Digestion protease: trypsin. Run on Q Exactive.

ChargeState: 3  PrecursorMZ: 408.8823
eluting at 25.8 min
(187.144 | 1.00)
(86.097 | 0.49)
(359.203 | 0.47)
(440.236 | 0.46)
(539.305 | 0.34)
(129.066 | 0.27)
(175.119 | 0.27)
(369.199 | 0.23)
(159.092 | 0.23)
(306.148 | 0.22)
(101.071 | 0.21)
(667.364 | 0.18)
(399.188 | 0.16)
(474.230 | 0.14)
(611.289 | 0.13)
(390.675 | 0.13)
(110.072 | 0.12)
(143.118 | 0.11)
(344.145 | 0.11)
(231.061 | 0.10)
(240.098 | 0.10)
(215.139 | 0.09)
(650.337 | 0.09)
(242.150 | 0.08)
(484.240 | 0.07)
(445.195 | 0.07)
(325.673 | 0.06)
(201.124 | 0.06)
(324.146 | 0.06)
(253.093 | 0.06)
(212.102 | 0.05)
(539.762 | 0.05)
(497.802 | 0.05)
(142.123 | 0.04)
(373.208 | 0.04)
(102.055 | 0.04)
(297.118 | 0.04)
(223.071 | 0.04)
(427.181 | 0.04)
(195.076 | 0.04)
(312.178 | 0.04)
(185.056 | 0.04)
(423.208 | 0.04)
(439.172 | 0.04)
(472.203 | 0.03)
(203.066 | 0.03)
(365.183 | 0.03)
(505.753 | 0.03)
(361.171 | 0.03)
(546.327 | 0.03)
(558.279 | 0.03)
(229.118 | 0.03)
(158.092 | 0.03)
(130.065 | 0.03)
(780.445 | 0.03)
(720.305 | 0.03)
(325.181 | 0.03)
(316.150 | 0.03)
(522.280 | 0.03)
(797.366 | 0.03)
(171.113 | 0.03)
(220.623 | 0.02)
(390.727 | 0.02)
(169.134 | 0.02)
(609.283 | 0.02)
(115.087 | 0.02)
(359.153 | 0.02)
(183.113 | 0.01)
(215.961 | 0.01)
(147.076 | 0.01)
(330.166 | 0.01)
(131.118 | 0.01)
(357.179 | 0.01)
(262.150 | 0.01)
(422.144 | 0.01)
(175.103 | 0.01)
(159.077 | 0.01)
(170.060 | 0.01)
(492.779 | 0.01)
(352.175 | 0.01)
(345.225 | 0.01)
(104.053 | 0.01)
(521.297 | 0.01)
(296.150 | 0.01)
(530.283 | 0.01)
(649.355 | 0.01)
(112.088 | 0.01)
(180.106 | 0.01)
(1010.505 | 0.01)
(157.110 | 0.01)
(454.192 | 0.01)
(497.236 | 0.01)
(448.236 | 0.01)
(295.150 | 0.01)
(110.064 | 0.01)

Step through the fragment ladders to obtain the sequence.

For precursor m/z 408.8823 and charge 3+: neutral mass 1223.625 Da.

y-ion ladder, read starting at the C-terminus, from H2O plus a proton (19.018):
y1 175.119: +156.101 = R
y2 312.178: +137.059 = H
y3 369.199: +57.021 = G
y4 440.236: +71.037 = A
y5 539.305: +99.069 = V
y6 667.364: +128.059 = Q
y7 780.445: +113.081 = L/I
y9 1010.505: +230.060 = tentatively D + D
Final y -> MH+: 214.13 = a gap that may be L/I + T (this step gives no order)

b series (read from the N-terminus; start 1.007, a proton):
b2 215.139: +214.132 = a gap that may be L/I + T (this step gives no order)
b3 330.166: +115.027 = D
b4 445.195: +115.029 = D
b5 558.279: +113.084 = L/I

So far the sequence reads {214.132}DDLQVAGHR, with masses in place of the unread parts. I and L are not distinguished.

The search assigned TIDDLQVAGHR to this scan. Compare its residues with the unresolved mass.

214.132: TI, 214.132 by calculation
The whole peptide comes to 1223.626 Da, against 1223.625 measured.

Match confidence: high
What each peak is: 86.097 L/I immonium, 101.071 Q immonium, 110.072 H immonium, 112.088 R-NH3 immonium, 129.066 AG internal, 143.118 VA-CO internal, 157.110 y1-H2O, 158.092 y1-NH3, 171.113 VA internal, 175.119 y1, 187.144 a2, 201.124 ID-CO internal, 203.066 DD-CO internal, 215.139 b2, 220.623 y4++, 229.118 ID internal, 231.061 DD internal, 242.150 LQ internal, 295.150 y2-NH3, 312.178 y2, 325.673 y6-NH3++, 330.166 b3, 344.145 IDD internal, 352.175 y3-NH3, 357.179 DLQ internal, 369.199 y3, 390.727 y7++, 423.208 y4-NH3, 427.181 b4-H2O, 440.236 y4, 445.195 b4, 472.203 DDLQ internal, 497.236 y9-NH3++, 505.753 y9++, 522.280 y5-NH3, 530.283 a5, 539.305 y5, 558.279 b5, 650.337 y6-NH3, 667.364 y6, 780.445 y7, 1010.505 y9